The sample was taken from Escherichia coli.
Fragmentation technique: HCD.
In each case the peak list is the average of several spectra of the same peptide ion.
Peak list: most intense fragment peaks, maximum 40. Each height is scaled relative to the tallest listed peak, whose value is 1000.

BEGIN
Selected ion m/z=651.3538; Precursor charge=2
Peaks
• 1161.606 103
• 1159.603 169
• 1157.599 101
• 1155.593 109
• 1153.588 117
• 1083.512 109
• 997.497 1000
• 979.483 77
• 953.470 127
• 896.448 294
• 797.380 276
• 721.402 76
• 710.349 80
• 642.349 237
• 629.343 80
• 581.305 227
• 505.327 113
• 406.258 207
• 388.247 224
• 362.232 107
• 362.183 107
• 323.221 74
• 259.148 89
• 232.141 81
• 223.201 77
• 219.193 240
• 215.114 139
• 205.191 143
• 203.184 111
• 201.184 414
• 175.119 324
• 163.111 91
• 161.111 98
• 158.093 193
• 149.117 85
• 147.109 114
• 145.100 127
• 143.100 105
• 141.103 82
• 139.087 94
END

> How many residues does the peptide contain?
Its length is 9 residues.

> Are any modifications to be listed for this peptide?
Yes, it has an iTRAQ 8-plex tag on the N-terminus.

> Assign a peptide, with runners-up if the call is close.
1. [+304.2054]-TVSETTFGR (confident, 99%)

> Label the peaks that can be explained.
158.09 y1-NH3
175.12 y1
215.11 y2-NH3
232.14 y2
362.18 y3-NH3
406.26 b1
505.33 b2
581.31 y5
642.35 parent-H2O 2+
710.35 y6
721.40 b4
797.38 y7
896.45 y8

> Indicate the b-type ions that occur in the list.
b1, b2 and b4.

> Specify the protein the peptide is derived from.
Large ribosomal subunit protein uL4 (rplD, P60723), residues 13 to 21.

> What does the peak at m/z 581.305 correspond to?
The annotation at m/z 581.305 is y5, which stands for the last 5 residues (TTFGR), charge 1+.

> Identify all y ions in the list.
y1, y2, y5, y6, y7 and y8.